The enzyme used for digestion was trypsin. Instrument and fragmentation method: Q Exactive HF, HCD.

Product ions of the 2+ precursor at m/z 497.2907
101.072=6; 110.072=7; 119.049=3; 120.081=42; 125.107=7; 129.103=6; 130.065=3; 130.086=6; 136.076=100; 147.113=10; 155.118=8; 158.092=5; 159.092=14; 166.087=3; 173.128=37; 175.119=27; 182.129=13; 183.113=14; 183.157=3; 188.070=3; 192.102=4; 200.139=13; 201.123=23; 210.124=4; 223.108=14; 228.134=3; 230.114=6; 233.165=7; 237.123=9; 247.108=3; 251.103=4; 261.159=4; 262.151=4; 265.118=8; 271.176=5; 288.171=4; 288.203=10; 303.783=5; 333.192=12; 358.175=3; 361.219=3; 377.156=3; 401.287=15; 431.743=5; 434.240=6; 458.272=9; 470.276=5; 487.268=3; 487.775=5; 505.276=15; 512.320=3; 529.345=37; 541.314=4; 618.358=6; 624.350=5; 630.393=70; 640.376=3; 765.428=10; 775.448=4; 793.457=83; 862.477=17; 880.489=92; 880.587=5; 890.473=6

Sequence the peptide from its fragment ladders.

The neutral mass is 992.567 Da for the 2+ precursor at m/z 497.2907.

From the C-terminus, the y series, with water plus one proton (19.018) as its origin:
y1 175.119: +156.101 = R
y2 288.203: +113.084 = L/I
y3 401.287: +113.084 = L/I
y4 529.345: +128.058 = Q
y5 630.393: +101.048 = T
y6 793.457: +163.064 = Y
y7 880.489: +87.032 = S
End of the y ladder to MH+: 113.09 = L/I

The match is LSYTQLLR (calculated mass 992.565 Da). These steps cannot tell L from I.

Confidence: 99%
Peak labels: 136.08 = imm. Y, 880.49 = y_7, 793.46 = y_6, 630.39 = y_5, 173.13 = a_2, 529.35 = y_4, 175.12 = y_1, 201.12 = b_2, 862.48 = y_7-H2O, 401.29 = y_3, 183.11 = b_2-H2O, 223.11 = int(SY-CO), 288.20 = y_2, 237.12 = int(YT-CO), 265.12 = int(YT), 101.07 = imm. Q, 230.11 = int(TQ), 158.09 = y_1-NH3, 271.18 = y_2-NH3, 431.74 = y_7-H2O²⁺, 775.45 = y_6-H2O, 251.10 = int(SY), 247.11 = int(YT-H2O), 512.32 = y_4-NH3